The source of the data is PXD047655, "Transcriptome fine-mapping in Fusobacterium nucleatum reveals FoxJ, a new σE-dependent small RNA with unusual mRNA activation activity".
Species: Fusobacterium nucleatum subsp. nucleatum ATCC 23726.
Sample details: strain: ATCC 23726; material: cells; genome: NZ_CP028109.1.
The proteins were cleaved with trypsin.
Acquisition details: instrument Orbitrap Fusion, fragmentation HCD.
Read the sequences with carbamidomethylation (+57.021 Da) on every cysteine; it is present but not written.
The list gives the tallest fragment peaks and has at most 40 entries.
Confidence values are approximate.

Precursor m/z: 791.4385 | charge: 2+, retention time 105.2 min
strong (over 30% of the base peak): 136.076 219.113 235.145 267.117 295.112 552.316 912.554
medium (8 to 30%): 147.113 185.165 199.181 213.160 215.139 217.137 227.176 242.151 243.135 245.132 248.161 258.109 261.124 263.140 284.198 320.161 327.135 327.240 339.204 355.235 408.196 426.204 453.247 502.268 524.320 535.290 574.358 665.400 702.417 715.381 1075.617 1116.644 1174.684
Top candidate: YMIVYPLQNVITK (0.99)
Modifications: none
Formula: C75H120N16O19S
Calculated mass: 1580.8636 Da
Explained intensity: 74%
Bond coverage: 8 of 12
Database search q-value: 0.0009
Source protein: ABC transporter, substrate-binding protein, family 5 (oppA3, D5RBV3)
Protein positions: 476-488
Species: Fusobacterium nucleatum
Residues whose order the peaks leave open: Y1-M2, P6-L7, N9-I11
Fragment ions:
147.11  y1 +K
248.16  y2 +T
574.36  y5 +NVI
702.42  y6 +Q
912.55  y8 +PL
1075.62  y9 +Y
1174.68  y10 +V
295.11  b2 +YM
408.20  b3 +I
267.12  a2
185.17  internal-IV-CO
213.16  internal-IV
215.14  internal-IT
217.14  internal-MI-CO
235.15  internal-VY-CO
242.15  internal-LQ
245.13  internal-MI
261.12  internal-YP
263.14  internal-VY
339.20  internal-PLQ
453.25  internal-PLQN
502.27  internal-YPLQ
552.32  internal-PLQNV
665.40  internal-PLQNVI
136.08  immonium Y